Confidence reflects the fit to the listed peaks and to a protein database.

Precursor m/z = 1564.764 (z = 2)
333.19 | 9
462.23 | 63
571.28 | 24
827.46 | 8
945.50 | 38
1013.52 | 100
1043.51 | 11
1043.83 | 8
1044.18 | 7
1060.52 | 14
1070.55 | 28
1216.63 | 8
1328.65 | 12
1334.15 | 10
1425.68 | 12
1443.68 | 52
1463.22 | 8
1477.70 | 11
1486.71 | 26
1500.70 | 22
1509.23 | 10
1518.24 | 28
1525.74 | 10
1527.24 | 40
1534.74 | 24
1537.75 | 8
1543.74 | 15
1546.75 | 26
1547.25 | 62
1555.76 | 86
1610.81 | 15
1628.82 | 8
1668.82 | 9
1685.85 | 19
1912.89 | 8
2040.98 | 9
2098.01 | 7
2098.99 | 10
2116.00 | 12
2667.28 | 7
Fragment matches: 333.19: y3, 462.23: y4, 945.50: y9, 1060.52: y10, 1216.63: y11, 1685.85: y15, 2116.00: y18, 571.28: b5, 1013.52: b9, 1328.65: b11, 1443.68: b12, 1912.89: b16, 2667.28: b23, 1334.15: b23++, 1477.70: b26++, 1043.51: y10-NH3, 1668.82: y15-NH3, 1463.22: y25-NH3++, 1527.24: y26-H2O++, 1555.76: precursor-H2O++
Candidates, best first: {"GELRDTILDWEDSLPD[Carbamidomethyl]RDLALADEASR": "35%", "none of these": "65%"}

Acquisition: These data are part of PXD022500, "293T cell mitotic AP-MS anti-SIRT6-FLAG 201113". This sample is of Homo sapiens origin. Sample conditions: strain: HEK293T; material: cells; treatment: paclitaxel (mitotic arrest); time: mitosis; medium: DMEM with 10% fetal bovine serum; extract: anti-FLAG immunoprecipitation, in-gel digest. Protein digestion was performed with trypsin. Acquisition: HCD on Q Exactive HF.